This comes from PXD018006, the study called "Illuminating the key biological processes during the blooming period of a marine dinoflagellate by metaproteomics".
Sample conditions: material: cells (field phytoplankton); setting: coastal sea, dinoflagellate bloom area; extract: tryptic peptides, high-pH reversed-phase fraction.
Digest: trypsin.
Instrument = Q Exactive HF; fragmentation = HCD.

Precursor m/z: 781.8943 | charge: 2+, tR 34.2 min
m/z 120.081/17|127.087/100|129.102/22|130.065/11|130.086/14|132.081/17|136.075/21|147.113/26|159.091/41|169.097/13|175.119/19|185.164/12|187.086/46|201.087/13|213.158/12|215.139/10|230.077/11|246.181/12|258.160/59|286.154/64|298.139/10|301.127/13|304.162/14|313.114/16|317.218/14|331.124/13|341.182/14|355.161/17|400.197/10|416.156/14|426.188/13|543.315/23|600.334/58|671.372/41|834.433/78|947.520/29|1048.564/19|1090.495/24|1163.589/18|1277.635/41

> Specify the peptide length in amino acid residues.
Residue count: 14.

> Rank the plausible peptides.
VWNDTIYAGPEAVK
Certainty: 99%

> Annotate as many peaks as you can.
y1 147.113, y2 246.181, y3 317.218, y5 543.315, y6 600.334, y7 671.372, y8 834.433, y9 947.520, y10 1048.564, y11 1163.589, y12 1277.635, b2 286.154, b3 400.197, y1-H2O 129.102, y1-NH3 130.086, a2 258.160, int(EA) 201.087, int(TI) 215.139, int(ND) 230.077, int(PEA) 298.139, int(WN) 301.127, int(NDT-H2O) 313.114, int(NDT) 331.124, int(AGPE) 355.161, int(WND) 416.156, immonium Y 136.075, immonium W 159.091

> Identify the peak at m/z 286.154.
The peak at m/z 286.154 belongs to b2, i.e. the first 2 residues (VW), charge 1+.

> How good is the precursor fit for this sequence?
The error is -2.3 ppm, given a calculated m/z of 781.8961.